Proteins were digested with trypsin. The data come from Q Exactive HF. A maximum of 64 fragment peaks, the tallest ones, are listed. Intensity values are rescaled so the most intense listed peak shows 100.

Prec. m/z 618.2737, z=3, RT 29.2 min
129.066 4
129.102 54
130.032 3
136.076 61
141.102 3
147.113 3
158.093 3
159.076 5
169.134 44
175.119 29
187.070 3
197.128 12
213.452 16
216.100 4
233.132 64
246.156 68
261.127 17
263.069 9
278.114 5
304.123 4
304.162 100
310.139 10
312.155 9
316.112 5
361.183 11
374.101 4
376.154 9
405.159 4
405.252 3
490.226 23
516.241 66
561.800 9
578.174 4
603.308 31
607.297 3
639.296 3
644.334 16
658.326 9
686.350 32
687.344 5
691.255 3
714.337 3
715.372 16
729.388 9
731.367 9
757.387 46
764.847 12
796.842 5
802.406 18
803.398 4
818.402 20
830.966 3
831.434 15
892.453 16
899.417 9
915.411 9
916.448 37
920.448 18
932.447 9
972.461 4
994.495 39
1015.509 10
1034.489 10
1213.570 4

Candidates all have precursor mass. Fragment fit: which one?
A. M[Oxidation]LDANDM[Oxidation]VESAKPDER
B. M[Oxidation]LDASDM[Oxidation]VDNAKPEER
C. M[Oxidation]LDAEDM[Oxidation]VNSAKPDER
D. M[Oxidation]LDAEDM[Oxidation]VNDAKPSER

The peptide is M[Oxidation]LDAEDM[Oxidation]VNSAKPDER (C).

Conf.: confident, 99%
Matched peaks: 175.119: y1; 304.162: y2; 516.241: y4; 644.334: y5; 715.372: y6; 802.406: y7; 916.448: y8; 1015.509: y9; 639.296: y11^2+; 796.842: y14^2+; 261.127: b2; 376.154: b3; 691.255: b6; 158.093: y1-NH3; 899.417: y8-NH3; 607.297: y11-CH4SO^2+; 764.847: y14-CH4SO^2+; 197.128: b2-CH4SO; 312.155: b3-CH4SO; 233.132: a2; 316.112: internal-DAE
Probably co-isolated: VARETEAYNSQIEDAR, 3+, precursor 617.97. Ions: 246.156: y2; 361.183: y3; 490.226: y4; 603.308: y5; 686.350: b6; 731.367: y6; 757.387: b7; 818.402: y7; 920.448: b8; 932.447: y8; 1034.489: b9